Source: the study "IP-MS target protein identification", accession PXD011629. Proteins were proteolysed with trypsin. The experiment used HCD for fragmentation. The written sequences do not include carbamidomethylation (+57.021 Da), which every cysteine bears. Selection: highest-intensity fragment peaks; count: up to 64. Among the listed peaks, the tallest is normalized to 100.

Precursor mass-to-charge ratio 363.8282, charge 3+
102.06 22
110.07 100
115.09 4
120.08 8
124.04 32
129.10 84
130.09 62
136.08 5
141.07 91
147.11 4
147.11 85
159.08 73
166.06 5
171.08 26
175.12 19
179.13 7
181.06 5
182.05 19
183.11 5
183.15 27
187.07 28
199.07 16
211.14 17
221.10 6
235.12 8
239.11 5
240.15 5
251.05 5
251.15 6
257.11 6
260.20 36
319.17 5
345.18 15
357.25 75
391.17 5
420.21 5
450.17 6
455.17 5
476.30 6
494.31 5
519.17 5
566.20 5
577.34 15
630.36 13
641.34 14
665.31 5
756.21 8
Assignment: GEDM(ox)M(ox)HPLK, almost certain, 99%
Mods: oxidation on M4 and oxidation on M5
Protein: DnaJ homolog subfamily A member 2 (DNAJA2, O60884)
Protein positions: 113-121
Protein's organism: Homo sapiens
Explained peaks: 110.07 (immonium H), 147.11 (y1), 129.10 (y1-H2O), 357.25 (y3), 159.08 (a2), 130.09 (y1-NH3), 260.20 (y2), 187.07 (b2), 183.15 (PL-CO internal), 102.06 (immonium E), 211.14 (PL internal), 577.34 (y5-CH4SO), 641.34 (y5), 235.12 (HP internal), 179.13 (y3^2+), 476.30 (y4-H2O), 494.31 (y4)